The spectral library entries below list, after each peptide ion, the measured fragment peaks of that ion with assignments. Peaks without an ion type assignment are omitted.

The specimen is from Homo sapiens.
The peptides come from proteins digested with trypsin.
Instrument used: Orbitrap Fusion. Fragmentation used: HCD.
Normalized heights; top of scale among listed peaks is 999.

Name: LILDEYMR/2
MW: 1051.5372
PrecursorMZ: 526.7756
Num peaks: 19
136.0759 281 Imm-Y
158.0924 23 y1-NH3
175.1191 117 y1
199.1808 535 a2
201.1237 29 LD-CO internal
227.1757 135 b2
229.1183 45 LD internal
289.1333 38 y2-NH3
342.2024 28 ILD internal
358.1614 39 LDE internal
408.1420 23 DEY internal
452.1955 33 y3-NH3
469.2234 99 y3
580.2561 22 y4-H2O
598.2665 342 y4
713.2930 350 y5
809.3552 24 y6-NH3
826.3768 999 y6
939.4631 117 y7
Conf.: 0.99

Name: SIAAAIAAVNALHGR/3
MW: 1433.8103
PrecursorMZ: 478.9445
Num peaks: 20
143.0813 117 AA internal
157.1337 138 IA-CO internal
173.1286 999 a2
175.1189 123 y1
185.1284 74 IA internal
201.1239 291 b2
214.1190 275 VN internal
232.1408 77 y2
256.1654 149 IAA internal
272.1602 116 b3
285.1580 89 AVN internal
327.2041 100 IAAA internal
369.1972 116 y3
454.7606 74 y9++
553.3246 108 y5
667.3662 372 y6
766.4351 271 y7
837.4671 441 y8
908.5093 650 y9
1021.5968 70 y10
Conf.: 0.99

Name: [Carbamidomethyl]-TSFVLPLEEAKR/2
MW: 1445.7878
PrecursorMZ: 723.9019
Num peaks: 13
120.0809 291 Imm-F
175.1190 70 y1
218.1137 61 a2
228.0978 128 b2-H2O
246.1084 117 b2
375.1667 157 b3-H2O
393.1775 146 b3
492.2474 144 b4
842.4733 999 y7
955.5583 414 y8
1054.6276 283 y9
1201.6952 267 y10
1288.7191 76 y11
Conf.: 0.85

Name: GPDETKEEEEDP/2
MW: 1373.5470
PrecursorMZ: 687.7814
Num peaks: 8
155.0809 400 b2
213.0859 425 y2-H2O
231.0975 999 y2
270.1071 526 b3
886.3851 602 b8
1015.4117 703 b9
1144.4681 500 b10
1259.4978 863 b11
Conf.: 0.99

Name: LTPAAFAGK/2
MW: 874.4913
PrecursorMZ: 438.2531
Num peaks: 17
120.0809 525 Imm-F
129.1023 411 y1-H2O
130.0865 170 y1-NH3
147.1129 235 y1
187.1443 705 a2
204.1343 410 y2
215.1390 314 b2
240.1341 576 PAA internal
275.1713 461 y3
290.1501 190 AAF internal
331.1873 519 y7++
387.2037 343 PAAF internal
422.2403 400 y4
458.2399 189 PAAFA internal
493.2772 731 y5
564.3143 999 y6
661.3672 787 y7
Conf.: 0.99